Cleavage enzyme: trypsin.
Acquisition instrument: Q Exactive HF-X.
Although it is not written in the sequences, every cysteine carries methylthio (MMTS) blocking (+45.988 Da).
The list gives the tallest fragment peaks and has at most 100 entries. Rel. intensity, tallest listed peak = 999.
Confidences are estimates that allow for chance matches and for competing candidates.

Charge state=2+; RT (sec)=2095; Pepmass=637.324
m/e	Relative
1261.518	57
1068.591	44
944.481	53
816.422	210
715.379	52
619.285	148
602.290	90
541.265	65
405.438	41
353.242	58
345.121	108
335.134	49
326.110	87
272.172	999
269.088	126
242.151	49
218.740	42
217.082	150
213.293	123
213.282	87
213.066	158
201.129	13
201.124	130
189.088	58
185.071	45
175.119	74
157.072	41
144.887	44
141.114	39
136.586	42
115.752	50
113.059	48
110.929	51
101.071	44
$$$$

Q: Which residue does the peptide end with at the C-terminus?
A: Arginine (R)

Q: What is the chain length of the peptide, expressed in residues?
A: Its length is 11 residues.

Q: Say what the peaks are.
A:
y1	175.119
y2	272.172
y5	602.290
y6	715.379
y7	816.422
y8	944.481
b2	217.082
b5-H2O	541.265
a2	189.088
LQ internal	242.151
imm. Q	101.071

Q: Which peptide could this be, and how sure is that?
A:
1) TDLQTITNDPR, probability 99%